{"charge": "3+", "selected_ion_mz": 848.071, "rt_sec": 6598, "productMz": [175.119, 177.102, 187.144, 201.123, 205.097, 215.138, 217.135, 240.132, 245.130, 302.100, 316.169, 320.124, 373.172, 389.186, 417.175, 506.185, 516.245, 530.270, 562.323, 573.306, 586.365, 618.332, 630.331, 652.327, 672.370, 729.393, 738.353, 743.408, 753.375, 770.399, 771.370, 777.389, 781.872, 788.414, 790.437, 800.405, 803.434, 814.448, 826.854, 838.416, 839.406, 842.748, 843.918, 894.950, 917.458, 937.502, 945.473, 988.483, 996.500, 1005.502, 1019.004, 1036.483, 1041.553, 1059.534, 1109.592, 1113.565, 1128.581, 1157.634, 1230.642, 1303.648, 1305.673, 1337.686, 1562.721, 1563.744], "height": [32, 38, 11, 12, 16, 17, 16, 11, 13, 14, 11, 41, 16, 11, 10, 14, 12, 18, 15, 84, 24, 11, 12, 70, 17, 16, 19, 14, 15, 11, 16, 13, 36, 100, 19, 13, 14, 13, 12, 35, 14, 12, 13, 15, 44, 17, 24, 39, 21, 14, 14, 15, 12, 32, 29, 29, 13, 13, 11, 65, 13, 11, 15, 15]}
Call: GFDADFTILSGDPFAAEPEHLHR (confidence 0.99)
Chemical formula: C115H164N30O36
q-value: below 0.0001
Protein: Metal-dependent hydrolase (BATR1942_12510, A0ABN3ZBS9)
Location: 489-511
Organism: Bacillus atrophaeus
Neutral mass: 2541.191 Da
Fragment matches: 788.41: y6, 652.33: y11^2, 1303.65: y11, 917.46: y7, 320.12: b3, 988.48: y8, 177.10: a2, 781.87: y14^2, 838.42: y15^2, 175.12: y1, 1059.53: y9, 945.47: y17^2, 738.35: y13^2, 530.27: y9^2, 215.14: int(TI), 373.17: int(LSGD), 217.14: int(PF-CO), 205.10: b2, 894.95: y16^2, 562.32: y4, 1562.72: y14, 1019.00: y18^2, 506.19: b5, 302.10: int(DAD), 245.13: int(PF), 516.25: int(PFAAE), 201.12: int(LS), 187.14: int(TI-CO), 770.40: y6-H2O, 417.18: int(GDPF)

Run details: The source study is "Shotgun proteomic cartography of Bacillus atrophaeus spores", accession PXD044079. The sample was obtained from Bacillus atrophaeus ATCC 9372. Recorded for this sample: strain: ATCC 9372; material: spores; extract: SDS-PAGE single band, trypsin digest. Peptides were produced with trypsin as the protease. Mass spectrometer: Q Exactive HF.